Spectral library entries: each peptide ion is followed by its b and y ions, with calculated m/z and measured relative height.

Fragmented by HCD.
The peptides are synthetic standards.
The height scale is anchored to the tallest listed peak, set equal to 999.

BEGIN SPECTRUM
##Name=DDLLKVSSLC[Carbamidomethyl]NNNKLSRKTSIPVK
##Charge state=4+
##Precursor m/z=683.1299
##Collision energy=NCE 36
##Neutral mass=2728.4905
344.145 = 999 b3
343.234 = 909 y3
147.113 = 819 y1
231.061 = 430 b2
879.986 = 240 y15(2+)
758.430 = 230 y20(3+)
457.229 = 220 b4
799.970 = 220 y14(2+)
682.709 = 200 y18(3+)
684.393 = 190 b6
1023.560 = 150 y18(2+)
246.181 = 140 y2
715.732 = 140 y19(3+)
564.859 = 100 y10(2+)
742.949 = 100 y13(2+)
936.528 = 100 y16(2+)
586.993 = 90 y15(3+)
685.928 = 90 y12(2+)
858.457 = 90 b8
1073.094 = 90 y19(2+)
653.698 = 80 y17(3+)
771.425 = 80 b7
628.906 = 70 y11(2+)
624.688 = 60 y16(3+)
971.541 = 60 b9
796.125 = 50 y21(3+)
861.802 = 50 b23(3+)
980.044 = 50 y17(2+)
456.318 = 40 y4
533.649 = 40 y14(3+)
585.324 = 40 b5
901.459 = 40 b16(2+)
508.317 = 30 y9(2+)
828.779 = 30 b22(3+)
495.635 = 20 y13(3+)
543.350 = 20 y5
644.398 = 20 y6
457.621 = 10 y12(3+)
END SPECTRUM

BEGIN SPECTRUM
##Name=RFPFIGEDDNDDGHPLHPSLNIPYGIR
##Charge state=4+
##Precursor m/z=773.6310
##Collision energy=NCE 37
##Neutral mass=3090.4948
605.341 = 999 y5
548.298 = 340 b4
1129.636 = 330 y10
718.425 = 210 y6
832.468 = 210 y7
661.382 = 180 b5
508.288 = 140 y4
175.119 = 130 y1
304.177 = 120 b2
808.342 = 120 b14(2+)
945.552 = 120 y8
1032.584 = 110 y9
1077.500 = 110 b9
962.473 = 100 b8
303.174 = 90 y5(2+)
913.411 = 90 b16(2+)
847.446 = 80 b7
1476.832 = 70 y13
345.224 = 60 y3
981.940 = 60 b17(2+)
201.118 = 50 b3(2+)
565.322 = 50 y10(2+)
738.920 = 50 y13(2+)
1306.570 = 50 b11
1421.597 = 50 b12
1266.695 = 40 y11
1615.677 = 40 b14
633.851 = 30 y11(2+)
792.040 = 30 y21(3+)
856.869 = 30 b15(2+)
359.705 = 20 b6(2+)
690.393 = 20 y12(2+)
716.324 = 20 b19(3+)
835.960 = 20 y15(2+)
950.987 = 20 y17(2+)
1008.008 = 20 y18(2+)
893.473 = 10 y16(2+)
1187.546 = 10 b21(2+)
1191.543 = 10 b10
1379.779 = 10 y12
END SPECTRUM

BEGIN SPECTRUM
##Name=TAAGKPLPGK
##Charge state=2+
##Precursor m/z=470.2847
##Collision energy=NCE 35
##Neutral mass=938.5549
301.187 = 999 y3
767.477 = 979 y8
173.092 = 959 b2
511.324 = 500 y5
696.440 = 480 y7
384.242 = 420 y8(2+)
147.113 = 220 y1
244.129 = 150 b3
419.761 = 150 y9(2+)
639.382 = 130 b7
204.134 = 90 y2
END SPECTRUM

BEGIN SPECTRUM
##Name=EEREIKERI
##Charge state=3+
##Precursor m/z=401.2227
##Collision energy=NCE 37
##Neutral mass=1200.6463
417.246 = 999 y3
545.341 = 939 y4
415.194 = 460 b3
544.236 = 380 b4
288.203 = 350 y2
273.174 = 90 y4(2+)
536.809 = 70 y8(2+)
132.102 = 50 y1
658.425 = 50 y5
657.320 = 40 b5
785.415 = 40 b6
787.467 = 40 y6
329.716 = 30 y5(2+)
535.783 = 30 b8(2+)
END SPECTRUM

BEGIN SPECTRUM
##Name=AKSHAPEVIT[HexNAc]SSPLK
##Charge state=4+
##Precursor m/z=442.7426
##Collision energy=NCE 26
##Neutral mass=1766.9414
410.719 = 999 b8(2+)
820.431 = 659 b8
467.261 = 609 b9(2+)
531.314 = 500 y5
361.185 = 310 b7(2+)
721.363 = 290 b7
495.267 = 220 b5
357.250 = 210 y3
444.282 = 150 y4
147.113 = 90 y1
933.515 = 90 b9
424.230 = 70 b4
200.139 = 40 b2
296.664 = 30 b6(2+)
418.224 = 30 y6(2+)
835.441 = 20 y6
248.137 = 10 b5(2+)
260.197 = 10 y2
END SPECTRUM

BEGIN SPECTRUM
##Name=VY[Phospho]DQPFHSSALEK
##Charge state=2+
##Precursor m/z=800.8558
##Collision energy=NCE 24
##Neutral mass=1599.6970
1015.521 = 999 y9
586.191 = 490 b4
458.132 = 350 b3
343.105 = 240 b2
634.341 = 230 y6
1454.599 = 230 b12
751.322 = 210 y12(2+)
771.400 = 200 y7
1325.556 = 190 b11
629.807 = 180 y11(2+)
147.113 = 160 y1
276.155 = 160 y2
967.371 = 140 b7
1258.606 = 130 y11
1143.579 = 120 y10
389.239 = 80 y3
727.803 = 80 b12(2+)
1212.472 = 80 b10
572.293 = 70 y10(2+)
460.277 = 60 y4
547.309 = 60 y5
918.468 = 60 y8
830.312 = 40 b6
1054.403 = 40 b8
663.282 = 20 b11(2+)
1141.435 = 20 b9
508.264 = 10 y9(2+)
606.740 = 10 b10(2+)
END SPECTRUM

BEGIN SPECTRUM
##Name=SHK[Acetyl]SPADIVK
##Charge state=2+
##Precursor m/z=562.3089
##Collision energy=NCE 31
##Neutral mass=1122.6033
225.098 = 999 b2
899.520 = 799 y8
729.414 = 529 y7
395.204 = 450 b3
765.353 = 390 b7
878.437 = 350 b8
518.793 = 320 y9(2+)
642.382 = 310 y6
147.113 = 290 y1
482.236 = 190 b4
246.181 = 180 y2
359.265 = 120 y3
977.505 = 120 b9
383.180 = 90 b7(2+)
474.292 = 50 y4
439.722 = 40 b8(2+)
650.326 = 30 b6
325.666 = 10 b6(2+)
END SPECTRUM

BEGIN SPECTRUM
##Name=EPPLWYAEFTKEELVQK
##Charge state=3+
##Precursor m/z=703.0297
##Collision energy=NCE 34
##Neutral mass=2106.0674
742.885 = 999 y12(2+)
835.925 = 693 y13(2+)
275.171 = 612 y2
661.354 = 530 y11(2+)
147.113 = 489 y1
974.552 = 469 y8
745.409 = 449 y6
1121.620 = 428 y9
1321.700 = 408 y11
873.504 = 367 y7
374.240 = 347 y3
940.993 = 347 y15(2+)
561.314 = 306 y9(2+)
1250.663 = 306 y10
487.324 = 265 y4
892.467 = 245 y14(2+)
227.103 = 224 b2
616.366 = 224 y5
625.835 = 224 y10(2+)
1484.763 = 184 y12
487.779 = 82 y8(2+)
437.256 = 61 y7(2+)
857.419 = 61 b7
1670.842 = 61 y13
324.155 = 41 b3
681.840 = 41 b11(2+)
989.520 = 41 y16(2+)
END SPECTRUM

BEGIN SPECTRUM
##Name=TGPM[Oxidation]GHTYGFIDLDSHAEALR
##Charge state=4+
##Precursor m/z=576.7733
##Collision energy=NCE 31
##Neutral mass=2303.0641
563.778 = 999 y10(2+)
559.320 = 666 y5
392.209 = 640 y7(2+)
722.365 = 640 y13(2+)
620.320 = 435 y11(2+)
506.265 = 410 y9(2+)
696.379 = 384 y6
159.076 = 333 b2
175.119 = 333 y1
348.693 = 333 y6(2+)
898.438 = 307 y8
716.006 = 256 y19(3+)
488.283 = 230 y4
735.013 = 230 y20(3+)
783.411 = 205 y7
449.723 = 179 y8(2+)
803.897 = 179 y14(2+)
1126.549 = 179 y10
693.854 = 154 y12(2+)
280.164 = 128 y5(2+)
359.240 = 128 y3
597.245 = 128 b6
1011.522 = 128 y9
349.650 = 102 b7(2+)
683.655 = 102 y18(3+)
288.203 = 77 y2
376.188 = 77 y10(3+)
854.420 = 77 y15(2+)
951.461 = 77 y17(2+)
1065.484 = 77 b20(2+)
256.129 = 51 b3
299.126 = 51 b6(2+)
459.692 = 51 b9(2+)
582.591 = 51 b16(3+)
634.643 = 51 y17(3+)
647.282 = 51 b12(2+)
END SPECTRUM

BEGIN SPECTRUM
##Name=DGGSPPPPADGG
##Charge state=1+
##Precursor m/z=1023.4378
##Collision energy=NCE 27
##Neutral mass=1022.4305
707.336 = 999 y8
610.283 = 250 y7
513.230 = 160 y6
511.215 = 60 b6
608.267 = 40 b7
414.162 = 30 b5
776.357 = 30 b9
794.368 = 20 y9
891.384 = 20 b10
END SPECTRUM

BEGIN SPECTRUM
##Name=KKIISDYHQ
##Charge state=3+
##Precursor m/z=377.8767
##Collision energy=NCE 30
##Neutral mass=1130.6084
129.102 = 999 b2(2+)
284.135 = 839 y2
649.258 = 699 y5
447.199 = 639 y3
147.076 = 559 y1
562.226 = 500 y4
370.281 = 220 b3
257.197 = 110 b2
242.186 = 100 b4(2+)
502.264 = 80 y8(2+)
762.342 = 70 y6
325.132 = 50 y5(2+)
483.365 = 30 b4
493.277 = 30 b8(2+)
875.426 = 30 y7
848.488 = 20 b7
END SPECTRUM

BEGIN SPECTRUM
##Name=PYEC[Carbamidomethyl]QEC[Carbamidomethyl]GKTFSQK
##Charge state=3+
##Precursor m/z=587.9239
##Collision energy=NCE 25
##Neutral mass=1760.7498
751.324 = 999 y12(2+)
832.856 = 919 y13(2+)
686.803 = 320 y11(2+)
261.123 = 300 b2
147.113 = 220 y1
610.320 = 150 y5
390.166 = 140 b3
478.237 = 140 y8(2+)
808.329 = 90 b13(2+)
362.203 = 80 y3
678.255 = 80 b5
795.436 = 80 y7
807.298 = 80 b6
550.197 = 60 b4
744.300 = 60 b12(2+)
627.250 = 50 b10(2+)
955.467 = 50 y8
END SPECTRUM

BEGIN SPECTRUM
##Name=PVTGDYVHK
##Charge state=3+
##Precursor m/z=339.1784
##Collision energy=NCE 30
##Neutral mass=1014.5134
284.172 = 999 y2
470.225 = 529 b5
718.352 = 460 y6
197.128 = 420 b2
383.240 = 340 y3
147.113 = 220 y1
546.303 = 220 y4
819.400 = 210 y7
355.198 = 180 b4
410.203 = 170 y7(2+)
273.655 = 110 y4(2+)
661.330 = 100 y5
298.176 = 90 b3
END SPECTRUM

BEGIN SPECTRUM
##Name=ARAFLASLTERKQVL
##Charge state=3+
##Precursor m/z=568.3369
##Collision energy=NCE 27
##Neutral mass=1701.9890
736.920 = 999 b13(2+)
672.891 = 917 b12(2+)
717.404 = 867 b7
873.515 = 638 y7
630.372 = 540 b6
772.468 = 393 y6
559.335 = 377 b5
231.170 = 360 y2
132.102 = 311 y1
437.261 = 262 y7(2+)
830.488 = 262 b8
322.216 = 229 y5(2+)
537.319 = 213 y9(2+)
608.844 = 213 b11(2+)
786.454 = 213 b14(2+)
359.206 = 196 b7(2+)
493.803 = 164 y8(2+)
466.272 = 147 b9(2+)
738.433 = 147 y13(2+)
446.251 = 131 b4
315.690 = 98 b6(2+)
986.599 = 98 y8
1073.631 = 98 y9
1060.579 = 82 b10
415.748 = 65 b8(2+)
572.838 = 65 y10(2+)
643.425 = 65 y5
386.737 = 49 y6(2+)
487.324 = 49 y4
702.914 = 49 y12(2+)
280.171 = 33 b5(2+)
629.380 = 33 y11(2+)
END SPECTRUM